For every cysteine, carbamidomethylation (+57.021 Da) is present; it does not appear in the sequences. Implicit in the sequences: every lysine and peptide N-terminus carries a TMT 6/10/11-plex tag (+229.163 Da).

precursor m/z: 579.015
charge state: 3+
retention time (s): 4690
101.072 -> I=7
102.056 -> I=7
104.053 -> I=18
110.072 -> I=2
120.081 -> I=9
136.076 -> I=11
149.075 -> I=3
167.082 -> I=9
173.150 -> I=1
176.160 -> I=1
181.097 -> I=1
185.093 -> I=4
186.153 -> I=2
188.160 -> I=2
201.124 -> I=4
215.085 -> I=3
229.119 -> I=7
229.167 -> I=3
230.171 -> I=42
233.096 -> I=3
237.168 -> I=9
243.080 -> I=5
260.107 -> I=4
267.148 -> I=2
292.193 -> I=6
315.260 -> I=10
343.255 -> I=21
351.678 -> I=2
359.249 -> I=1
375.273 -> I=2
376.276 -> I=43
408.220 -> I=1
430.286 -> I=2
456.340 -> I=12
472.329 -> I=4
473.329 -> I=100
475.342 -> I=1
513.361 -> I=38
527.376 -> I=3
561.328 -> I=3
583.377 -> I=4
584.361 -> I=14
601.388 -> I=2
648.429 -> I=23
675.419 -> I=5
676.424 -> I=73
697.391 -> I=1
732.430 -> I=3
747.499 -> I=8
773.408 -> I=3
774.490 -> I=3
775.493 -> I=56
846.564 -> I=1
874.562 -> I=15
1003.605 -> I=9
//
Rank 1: ILGYVVEMQPK, probability 99%
Elemental formula: C75[13C]8H137N15[15N]2O20S
Intensity explained: 86%
Bonds covered: 10 of 10
Protein match: Titin (Ttn, A2ASS6)
Position in protein: 26033-26043
Order not shown by the fragments: none
What each peak is: 473.329 -> y2+, 676.424 -> b4+, 775.493 -> b5+, 376.276 -> y1+, 230.171 -> tag ion, 513.361 -> b3+, 648.429 -> a4+, 343.255 -> b1+, 104.053 -> imm M, 874.562 -> b6+, 584.361 -> y3-NH3+, 456.340 -> b2+, 136.076 -> imm Y, 315.260 -> a1+, 1003.605 -> b7+, 237.168 -> y2++, 747.499 -> a5+, 229.119 -> int VE, 101.072 -> imm Q, 102.056 -> imm E, 583.377 -> y3-H2O+, 201.124 -> int VE-CO, 260.107 -> int MQ, 732.430 -> y4+, 601.388 -> y3+, 846.564 -> a6+, 359.249 -> y1-NH3+

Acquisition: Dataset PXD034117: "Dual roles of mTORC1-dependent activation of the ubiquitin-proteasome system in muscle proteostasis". Organism of origin: Mus musculus. Peptides were produced with trypsin as the protease. The data come from Q Exactive HF.